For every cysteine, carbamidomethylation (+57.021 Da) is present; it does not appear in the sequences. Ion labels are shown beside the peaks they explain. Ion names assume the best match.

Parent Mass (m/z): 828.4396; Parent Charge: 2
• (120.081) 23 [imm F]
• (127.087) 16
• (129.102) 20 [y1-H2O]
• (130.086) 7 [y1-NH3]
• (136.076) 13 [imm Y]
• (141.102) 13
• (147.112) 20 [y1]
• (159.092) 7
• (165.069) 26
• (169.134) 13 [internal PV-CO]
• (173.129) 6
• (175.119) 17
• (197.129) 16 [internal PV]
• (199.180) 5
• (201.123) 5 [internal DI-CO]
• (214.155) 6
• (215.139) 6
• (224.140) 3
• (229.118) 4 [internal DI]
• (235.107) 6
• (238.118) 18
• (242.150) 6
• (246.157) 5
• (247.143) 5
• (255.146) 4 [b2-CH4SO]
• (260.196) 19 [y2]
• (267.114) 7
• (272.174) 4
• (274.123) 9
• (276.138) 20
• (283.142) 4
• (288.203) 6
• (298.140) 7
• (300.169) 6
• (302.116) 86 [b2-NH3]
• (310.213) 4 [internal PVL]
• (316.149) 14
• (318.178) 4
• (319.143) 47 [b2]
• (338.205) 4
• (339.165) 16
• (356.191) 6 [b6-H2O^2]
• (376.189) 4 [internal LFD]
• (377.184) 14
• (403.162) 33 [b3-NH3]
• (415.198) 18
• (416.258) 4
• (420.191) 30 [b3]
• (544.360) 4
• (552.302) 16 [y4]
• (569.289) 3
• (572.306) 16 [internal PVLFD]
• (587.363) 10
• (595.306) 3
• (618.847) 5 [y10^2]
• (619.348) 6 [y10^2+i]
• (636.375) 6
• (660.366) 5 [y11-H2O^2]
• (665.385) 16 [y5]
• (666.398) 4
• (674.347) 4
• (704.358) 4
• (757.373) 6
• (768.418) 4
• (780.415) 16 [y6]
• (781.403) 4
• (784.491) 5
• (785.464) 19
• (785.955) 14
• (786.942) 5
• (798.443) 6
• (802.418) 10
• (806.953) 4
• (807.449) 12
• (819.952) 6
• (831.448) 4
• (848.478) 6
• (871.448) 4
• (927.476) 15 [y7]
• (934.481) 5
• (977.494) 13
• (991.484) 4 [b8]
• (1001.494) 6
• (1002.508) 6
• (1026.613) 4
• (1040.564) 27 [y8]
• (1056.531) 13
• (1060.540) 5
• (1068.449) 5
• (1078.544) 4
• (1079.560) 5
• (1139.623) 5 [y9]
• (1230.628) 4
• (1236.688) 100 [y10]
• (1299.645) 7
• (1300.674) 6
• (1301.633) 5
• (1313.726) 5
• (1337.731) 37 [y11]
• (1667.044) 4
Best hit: (+43.01)-M(+15.99)KTPVLFDIYEIK [high]
Modified residues: carbamylation on the N-terminus and oxidation on M1
Calculated monoisotopic mass: 1654.8640 Da
Cleavages seen: 10 of 12
Protein match: Annexin A11 (ANXA11, P50995)
Protein's organism: Homo sapiens
Neutral mass: 1654.865 Da
Residues the ladder does not order: M1-K2, Y10-E11

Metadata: The sample under study is from Homo sapiens. Sample conditions: strain: LoVo. Fragmentation by HCD.